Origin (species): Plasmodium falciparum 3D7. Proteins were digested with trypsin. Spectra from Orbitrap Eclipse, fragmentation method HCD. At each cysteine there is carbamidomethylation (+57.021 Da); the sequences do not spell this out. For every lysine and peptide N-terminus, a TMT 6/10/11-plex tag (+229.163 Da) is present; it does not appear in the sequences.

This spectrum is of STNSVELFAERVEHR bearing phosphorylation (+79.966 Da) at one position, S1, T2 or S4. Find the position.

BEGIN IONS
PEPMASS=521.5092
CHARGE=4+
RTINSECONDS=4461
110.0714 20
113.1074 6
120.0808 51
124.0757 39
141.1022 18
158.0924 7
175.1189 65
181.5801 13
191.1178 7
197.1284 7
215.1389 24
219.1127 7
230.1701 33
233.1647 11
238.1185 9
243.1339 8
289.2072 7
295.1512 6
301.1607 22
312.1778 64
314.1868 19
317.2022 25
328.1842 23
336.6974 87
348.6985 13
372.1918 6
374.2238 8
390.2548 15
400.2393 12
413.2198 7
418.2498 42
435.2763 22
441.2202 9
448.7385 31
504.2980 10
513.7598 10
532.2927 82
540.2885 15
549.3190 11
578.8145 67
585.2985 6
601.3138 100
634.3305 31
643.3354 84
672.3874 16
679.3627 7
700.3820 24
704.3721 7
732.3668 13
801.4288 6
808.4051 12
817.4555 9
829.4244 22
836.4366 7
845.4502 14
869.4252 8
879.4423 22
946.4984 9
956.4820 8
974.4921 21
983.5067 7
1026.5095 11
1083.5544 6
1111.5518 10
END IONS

Fits S4, not T2: b2 at 418.2498 and b3 at 532.2927. Take b1 at 317.2022, b2 at 418.2498 and b3 at 532.2927: this evidence fits S4 and not S1. The residue carrying it is S4: STNS[+79.9663]VELFAERVEHR.

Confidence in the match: almost certain
Fragment matches: 175.1189 = y1, 312.1778 = y2, 441.2202 = y3, 540.2885 = y4, 348.6985 = y5 2+, 413.2198 = y6 2+, 448.7385 = y7 2+, 578.8145 = y9 2+, 643.3354 = y10 2+, 317.2022 = b1, 418.2498 = b2, 532.2927 = b3, 158.0924 = y1-NH3, 295.1512 = y2-NH3, 679.3627 = y5-NH3, 808.4051 = y6-NH3, 879.4423 = y7-NH3, 1026.5095 = y8-NH3, 513.7598 = y8-NH3 2+, 634.3305 = y10-H2O 2+, 400.2393 = b2-H2O, 601.3138 = b4-H3PO4, 700.3820 = b5-H3PO4, 829.4244 = b6-H3PO4, 289.2072 = a1, 390.2548 = a2, 504.2980 = a3, 191.1178 = internal FA-CO, 215.1389 = internal EL-CO, 219.1127 = internal FA, 243.1339 = internal EL, 110.0714 = imm. H, 120.0808 = imm. F, 230.1701 = whole tag